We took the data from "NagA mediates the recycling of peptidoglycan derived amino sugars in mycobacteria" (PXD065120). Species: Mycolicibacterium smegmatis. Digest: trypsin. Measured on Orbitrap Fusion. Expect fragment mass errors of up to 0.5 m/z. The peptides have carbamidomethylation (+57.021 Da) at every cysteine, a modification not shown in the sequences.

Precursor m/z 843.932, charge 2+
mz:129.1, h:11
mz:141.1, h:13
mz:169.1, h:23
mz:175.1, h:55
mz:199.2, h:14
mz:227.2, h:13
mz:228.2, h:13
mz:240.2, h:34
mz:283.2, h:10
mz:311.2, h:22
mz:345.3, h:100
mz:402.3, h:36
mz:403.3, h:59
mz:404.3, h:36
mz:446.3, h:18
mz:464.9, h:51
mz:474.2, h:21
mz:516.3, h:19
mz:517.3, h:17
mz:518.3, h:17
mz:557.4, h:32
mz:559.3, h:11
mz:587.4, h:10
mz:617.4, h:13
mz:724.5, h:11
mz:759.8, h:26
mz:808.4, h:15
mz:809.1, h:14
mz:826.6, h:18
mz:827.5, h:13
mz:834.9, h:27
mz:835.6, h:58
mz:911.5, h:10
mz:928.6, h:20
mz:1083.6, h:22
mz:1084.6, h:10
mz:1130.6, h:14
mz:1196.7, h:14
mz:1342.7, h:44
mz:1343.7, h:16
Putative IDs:
  APAAYIGDNTRPDAVR (secure, 99%)
PTMs: none; Molecular formula: C72H115N23O24; Share of listed intensity explained: 64%; From protein: Cobaltochelatase, CobN subunit (cobN, A0QZ17); Residues: 1073-1088; Organism: Mycolicibacterium smegmatis; Residues the ladder does not order: G7-D8, N9-R11, P12-D13, A14-V15
Marked peaks: 345.3 is y(3); 175.1 is y(1); 464.9 is y(8)++; 1342.7 is b(13); 240.2 is b(3); 557.4 is y(5); 834.9 is prec-H2O++; 759.8 is y(14)++; 169.1 is b(2); 1083.6 is y(10)-NH3; 311.2 is b(4); 474.2 is b(5); 928.6 is y(8); 446.3 is a(5); 1343.7 is b(13) isotope; 808.4 is y(15)++; 1196.7 is y(11)-NH3; 1130.6 is b(11); 141.1 is a(2); 559.3 is a(6); 724.5 is y(13)++; 911.5 is y(8)-NH3; 283.2 is a(4); 1084.6 is y(10)-NH3 isotope; 587.4 is b(6)